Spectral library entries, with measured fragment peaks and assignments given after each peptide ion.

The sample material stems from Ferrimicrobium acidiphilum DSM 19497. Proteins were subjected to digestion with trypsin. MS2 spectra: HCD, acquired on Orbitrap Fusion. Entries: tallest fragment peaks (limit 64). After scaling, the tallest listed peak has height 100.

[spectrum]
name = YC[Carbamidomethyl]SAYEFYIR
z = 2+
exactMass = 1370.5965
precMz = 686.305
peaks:
• 120.081:3 (imm F)
• 136.075:32 (imm Y)
• 144.052:2
• 160.451:2
• 169.133:3
• 171.186:2
• 173.389:16
• 173.408:5
• 175.119:6 (y1)
• 181.082:2
• 181.097:25
• 193.403:2
• 197.127:3
• 207.113:3
• 213.086:2
• 214.155:3
• 233.092:3
• 259.524:2
• 296.106:6 (a2)
• 302.111:2
• 307.071:5
• 310.214:3
• 320.124:4
• 324.101:13 (b2)
• 327.132:4
• 344.157:7
• 411.134:5 (b3)
• 451.266:6 (y3)
• 464.160:3 (b4-H2O)
• 528.241:6
• 598.337:13 (y4)
• 677.352:5
• 691.357:3
• 727.377:19 (y5)
• 786.411:2
• 887.479:4
• 890.441:30 (y6)
• 899.473:3
• 899.651:3
• 961.478:22 (y7)
• 1048.511:100 (y8)
• 1208.539:12 (y9)
Probability: 99%

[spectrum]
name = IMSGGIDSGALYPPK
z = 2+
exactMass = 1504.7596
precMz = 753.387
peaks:
• 145.675:2
• 147.113:3 (y1)
• 149.301:2
• 169.133:18
• 217.137:36 (a2)
• 219.080:3 (internal MS)
• 229.451:2
• 244.165:6 (y2)
• 245.131:18 (b2)
• 281.872:2
• 287.172:3
• 306.143:5
• 315.165:3 (internal SGGI)
• 323.213:2
• 325.098:2
• 332.162:4 (b3)
• 341.218:63 (y3)
• 347.981:2
• 418.207:2
• 446.205:4 (b5)
• 504.282:7 (y4)
• 531.297:3 (a6)
• 531.767:4
• 559.289:3 (b6)
• 568.080:3
• 617.365:3 (y5)
• 619.832:4
• 631.318:3 (y13++)
• 687.849:3 (y14-H2O++)
• 696.840:5 (y14++)
• 702.350:3
• 723.352:3
• 724.422:3
• 744.381:9 (precursor-H2O++)
• 745.418:6 (y7)
• 766.334:4
• 832.456:14 (y8)
• 892.463:4
• 903.420:3
• 921.437:7
• 934.420:3
• 947.485:40 (y9)
• 952.421:6
• 1002.483:3 (b11)
• 1034.474:4
• 1039.456:11
• 1046.529:8
• 1052.481:6
• 1060.566:9 (y10)
• 1062.525:5
• 1117.587:11 (y11)
• 1118.605:4
• 1147.536:5 (b12-H2O)
• 1148.554:3
• 1165.551:3 (b12)
• 1174.614:22 (y12)
• 1202.516:6
• 1261.644:100 (y13)
• 1392.687:7 (y14)
Probability: 99%